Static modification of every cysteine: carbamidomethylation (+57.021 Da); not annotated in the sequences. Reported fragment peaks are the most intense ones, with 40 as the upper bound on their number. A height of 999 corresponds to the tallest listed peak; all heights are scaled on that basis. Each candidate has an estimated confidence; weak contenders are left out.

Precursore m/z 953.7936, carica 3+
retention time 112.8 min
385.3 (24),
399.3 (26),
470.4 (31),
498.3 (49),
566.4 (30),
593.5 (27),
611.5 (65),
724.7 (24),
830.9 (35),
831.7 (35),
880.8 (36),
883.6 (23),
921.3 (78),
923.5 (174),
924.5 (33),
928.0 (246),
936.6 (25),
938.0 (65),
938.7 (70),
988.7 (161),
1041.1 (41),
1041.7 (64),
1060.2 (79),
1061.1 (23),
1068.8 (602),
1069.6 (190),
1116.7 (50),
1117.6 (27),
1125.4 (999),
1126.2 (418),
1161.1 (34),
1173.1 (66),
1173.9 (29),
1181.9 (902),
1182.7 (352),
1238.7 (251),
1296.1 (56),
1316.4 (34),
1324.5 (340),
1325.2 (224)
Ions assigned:
1125.4	y19 2+
1181.9	y20 2+
1068.8	y18 2+
1324.5	y23 2+
988.7	y17 2+
938.0	y16 2+
611.5	b6
498.3	b5
830.9	y14 2+
593.5	b6-H2O
385.3	b4
Assignment: VLGDIIICTDVAQEQANNYGHSFER(+10) (90%)
Modifications: a heavy SILAC label on R25
Elemental formula: C116[13C]6H189N31[15N]4O42S
Precursor mass error: +2.0 ppm
Intensity explained: 54%
Bonds covered: 8 of 24
From protein: Endoribonuclease YbeY (ybeY, A6QHB3)
Neutral mass: 2858.359 Da

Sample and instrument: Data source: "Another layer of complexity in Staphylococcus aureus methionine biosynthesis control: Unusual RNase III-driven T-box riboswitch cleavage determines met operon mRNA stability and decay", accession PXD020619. Sampled organism(s): Staphylococcus aureus subsp. aureus str. Newman. Proteins were proteolysed with trypsin. The technique used to fragment the peptides was CID. Low-resolution MS/MS; allow 0.5 m/z on fragment masses.